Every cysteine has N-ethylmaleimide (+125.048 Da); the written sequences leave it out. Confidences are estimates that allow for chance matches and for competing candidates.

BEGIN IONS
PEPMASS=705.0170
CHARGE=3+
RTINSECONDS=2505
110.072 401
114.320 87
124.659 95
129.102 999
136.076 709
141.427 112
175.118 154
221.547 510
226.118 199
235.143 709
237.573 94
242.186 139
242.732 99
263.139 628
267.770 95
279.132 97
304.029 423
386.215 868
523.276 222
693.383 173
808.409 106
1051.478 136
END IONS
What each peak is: 386.215 (y_3); 136.076 (immonium Y); 235.143 (a_2); 263.139 (b_2); 110.072 (immonium H); 523.276 (y_4); 226.118 (internal PQ); 693.383 (y_6); 175.118 (y_1); 242.186 (internal LK); 1051.478 (y_9); 808.409 (y_7)
Shortlist:
#1 VYLKPQWM(ox)QDDGIHPNR (0.85)
#2 VYLKPQW(ox)MQDDGIHPNR (0.05)
Modified residues: oxidation on M8; Formula: C94H141N27O27S; Monoisotopic mass: 2112.0211 Da; Precursor mass error: +3.8 ppm; Intensity explained: 63%; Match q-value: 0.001; Species: Escherichia coli; Peptide ends: one end was not made by the enzyme

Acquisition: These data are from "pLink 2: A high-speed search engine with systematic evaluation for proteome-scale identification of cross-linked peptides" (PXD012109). Sample species: Escherichia coli. The sample: material: periplasmic proteins; medium: M9 medium; mixed: unlabeled and 15N-labeled cells; fraction: 7. Protease used: trypsin. The spectra come from Q Exactive, and fragmentation was by HCD.